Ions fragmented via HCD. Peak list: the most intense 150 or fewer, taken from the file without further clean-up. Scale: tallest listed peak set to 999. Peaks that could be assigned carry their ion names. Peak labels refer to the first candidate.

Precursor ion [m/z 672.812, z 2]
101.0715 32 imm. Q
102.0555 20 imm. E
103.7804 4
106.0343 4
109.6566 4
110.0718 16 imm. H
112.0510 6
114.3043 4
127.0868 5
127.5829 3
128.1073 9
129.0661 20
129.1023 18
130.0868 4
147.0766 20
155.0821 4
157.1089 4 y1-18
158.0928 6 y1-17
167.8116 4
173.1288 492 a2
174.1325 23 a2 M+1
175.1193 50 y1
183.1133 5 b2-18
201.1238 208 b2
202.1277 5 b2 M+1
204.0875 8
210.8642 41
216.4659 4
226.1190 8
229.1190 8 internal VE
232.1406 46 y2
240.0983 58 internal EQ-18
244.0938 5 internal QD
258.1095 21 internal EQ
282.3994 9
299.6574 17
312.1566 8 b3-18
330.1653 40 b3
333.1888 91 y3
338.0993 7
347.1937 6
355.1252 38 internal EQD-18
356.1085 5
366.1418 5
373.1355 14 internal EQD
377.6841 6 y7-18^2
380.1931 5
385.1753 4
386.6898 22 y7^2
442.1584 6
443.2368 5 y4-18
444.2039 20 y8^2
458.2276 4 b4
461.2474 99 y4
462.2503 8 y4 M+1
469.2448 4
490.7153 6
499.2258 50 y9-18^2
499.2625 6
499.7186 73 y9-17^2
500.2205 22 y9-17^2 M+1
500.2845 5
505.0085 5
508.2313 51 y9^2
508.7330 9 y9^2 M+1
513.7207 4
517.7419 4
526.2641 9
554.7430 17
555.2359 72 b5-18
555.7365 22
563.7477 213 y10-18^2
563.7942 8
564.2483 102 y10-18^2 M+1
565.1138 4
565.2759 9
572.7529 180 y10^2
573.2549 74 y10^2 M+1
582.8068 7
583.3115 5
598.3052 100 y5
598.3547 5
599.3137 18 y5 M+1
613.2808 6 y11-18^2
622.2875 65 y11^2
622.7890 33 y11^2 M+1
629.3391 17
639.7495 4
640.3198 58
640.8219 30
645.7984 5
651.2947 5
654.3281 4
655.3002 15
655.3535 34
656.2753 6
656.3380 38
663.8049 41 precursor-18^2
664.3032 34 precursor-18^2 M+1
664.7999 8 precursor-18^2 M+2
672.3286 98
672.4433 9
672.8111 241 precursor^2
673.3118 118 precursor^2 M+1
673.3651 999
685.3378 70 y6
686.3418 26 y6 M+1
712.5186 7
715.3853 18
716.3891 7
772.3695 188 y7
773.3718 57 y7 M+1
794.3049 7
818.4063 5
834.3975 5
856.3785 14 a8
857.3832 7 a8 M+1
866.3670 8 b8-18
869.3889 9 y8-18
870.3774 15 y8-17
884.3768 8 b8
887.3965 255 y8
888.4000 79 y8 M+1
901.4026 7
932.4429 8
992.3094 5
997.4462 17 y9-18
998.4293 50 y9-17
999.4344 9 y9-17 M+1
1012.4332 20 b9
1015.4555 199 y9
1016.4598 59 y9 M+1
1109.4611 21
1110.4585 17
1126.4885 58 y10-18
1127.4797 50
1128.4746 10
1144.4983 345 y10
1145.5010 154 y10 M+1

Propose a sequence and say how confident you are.
1) TVEQDSSHQTGR (confidence 99%)

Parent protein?
Cornulin (CRNN, Q9UBG3), residues 241 to 252.

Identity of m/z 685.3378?
The annotation at m/z 685.3378 is y6, which stands for the last 6 residues (SHQTGR), charge 1+.

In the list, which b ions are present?
b2, b3, b4, b8 and b9.

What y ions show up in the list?
y1, y2, y3, y4, y5, y6, y7, y8, y9, y10 and y11.